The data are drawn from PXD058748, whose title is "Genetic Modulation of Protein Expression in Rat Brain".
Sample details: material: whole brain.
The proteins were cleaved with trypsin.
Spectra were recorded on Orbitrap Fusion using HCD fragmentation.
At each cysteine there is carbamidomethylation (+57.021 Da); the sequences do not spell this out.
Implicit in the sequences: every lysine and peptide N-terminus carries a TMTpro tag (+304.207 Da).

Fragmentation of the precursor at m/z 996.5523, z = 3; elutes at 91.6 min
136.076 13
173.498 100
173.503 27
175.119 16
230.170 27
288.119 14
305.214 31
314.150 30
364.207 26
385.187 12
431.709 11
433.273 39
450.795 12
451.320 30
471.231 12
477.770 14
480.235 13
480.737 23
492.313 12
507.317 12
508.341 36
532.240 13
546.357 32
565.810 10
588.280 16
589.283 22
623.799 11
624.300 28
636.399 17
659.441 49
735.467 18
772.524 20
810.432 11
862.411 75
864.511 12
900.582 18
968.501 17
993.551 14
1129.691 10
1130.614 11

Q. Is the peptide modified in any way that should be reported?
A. No reportable modification.

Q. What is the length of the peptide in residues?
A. It has 20 residues.

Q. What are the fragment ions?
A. y1 +K (451.320) | y2 +G (508.341) | y3 +Q (636.399) | y4 +V (735.467) | y5 +E (864.511) | y6 +E (993.551) | y7 +H (1130.614) | y7 2+ (565.810) | b1 +Q (433.273) | b2 +L (546.357) | b3 +L (659.441) | b4 +L (772.524) | b5 +Q (900.582) | b7 +TQ (1129.691) | intact tag (305.214)

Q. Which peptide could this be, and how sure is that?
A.
1. QLLLQTQLMDQLQHEEVQGK, probability 99%

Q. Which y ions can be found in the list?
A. y1, y2, y3, y4, y5, y6 and y7.

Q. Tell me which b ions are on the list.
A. b1, b2, b3, b4, b5 and b7.

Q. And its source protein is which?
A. Golgin subfamily A member 2 (Golga2, Q62839), residues 646 to 665.

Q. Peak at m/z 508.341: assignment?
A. That peak, m/z 508.341, is y2: the last 2 residues (GK), charge 1+.